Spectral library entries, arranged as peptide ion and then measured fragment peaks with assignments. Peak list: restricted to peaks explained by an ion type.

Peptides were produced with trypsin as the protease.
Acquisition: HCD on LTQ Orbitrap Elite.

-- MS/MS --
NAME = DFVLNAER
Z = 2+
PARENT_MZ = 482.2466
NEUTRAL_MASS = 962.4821
m/z intensità assegnazione
120.081 15.2 Imm-F
175.118 16.7 y_1
185.164 6.8 internal VL-CO
213.159 2.9 internal VL
228.132 2.0 internal LN
235.107 96.7 a_2
263.102 45.8 b_2
301.663 1.7 y_5 2+
304.161 3.3 y_2
358.174 2.5 y_3-NH3
362.171 12.1 b_3
375.197 7.9 y_3
472.212 4.5 y_4-NH3
489.240 46.4 y_4
585.298 4.6 y_5-NH3
602.324 100.0 y_5
684.364 2.1 y_6-NH3
701.392 65.3 y_6
Assignment confidence: 0.99

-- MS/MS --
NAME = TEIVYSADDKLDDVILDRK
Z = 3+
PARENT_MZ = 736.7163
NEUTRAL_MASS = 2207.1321
m/z intensità assegnazione
129.102 6.6 y_1-H2O
136.075 8.4 Imm-Y
185.165 12.2 internal IV-CO
203.102 40.7 a_2
213.158 7.1 internal IV
231.097 93.7 b_2
303.213 12.4 y_2
344.181 51.7 b_3
443.250 11.9 b_4
531.324 13.6 y_4
607.856 4.9 y_10 2+
644.412 12.3 y_5
665.373 8.9 y_11 2+
722.883 7.5 y_12 2+
743.475 13.3 y_6
746.377 14.0 b_7-H2O
758.402 16.4 y_13 2+
793.401 5.3 y_14-NH3 2+
801.916 47.6 y_14 2+
858.499 14.3 y_7
874.441 12.5 y_15-H2O 2+
883.450 100.0 y_15 2+
923.984 5.8 y_16-H2O 2+
924.481 7.5 y_16-NH3 2+
932.985 66.0 y_16 2+
973.529 14.6 y_8
989.526 45.5 y_17 2+
1086.610 15.8 y_9
1214.716 7.0 y_10
1329.721 5.0 y_11
1444.752 5.7 y_12
1602.814 5.1 y_14
Assignment confidence: 0.99

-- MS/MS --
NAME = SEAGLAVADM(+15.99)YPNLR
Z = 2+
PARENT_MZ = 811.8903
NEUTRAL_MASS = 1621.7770
m/z intensità assegnazione
136.075 25.2 Imm-Y
143.118 9.5 internal GL-CO
171.112 12.8 internal GL
175.117 19.9 y_1
189.086 10.2 a_2
217.081 27.4 b_2
242.148 29.8 internal AGL
313.186 16.7 internal AGLA
325.185 11.9 internal PNL
327.128 17.4 b_4-H2O
345.139 24.6 b_4
430.227 16.2 a_5
440.214 15.2 b_5-H2O
458.223 11.5 b_5
499.297 42.3 y_4
511.252 18.6 b_6-H2O
529.263 13.6 b_6
662.357 19.4 y_5
809.394 26.4 y_6
860.425 28.7 y_7-CH4SO
924.421 28.0 y_7
931.463 50.9 y_8-CH4SO
995.458 100.0 y_8
1030.533 36.2 y_9-CH4SO
1094.528 67.7 y_9
1101.558 51.5 y_10-CH4SO
1165.554 83.6 y_10
1335.659 13.1 y_12
Assignment confidence: 0.99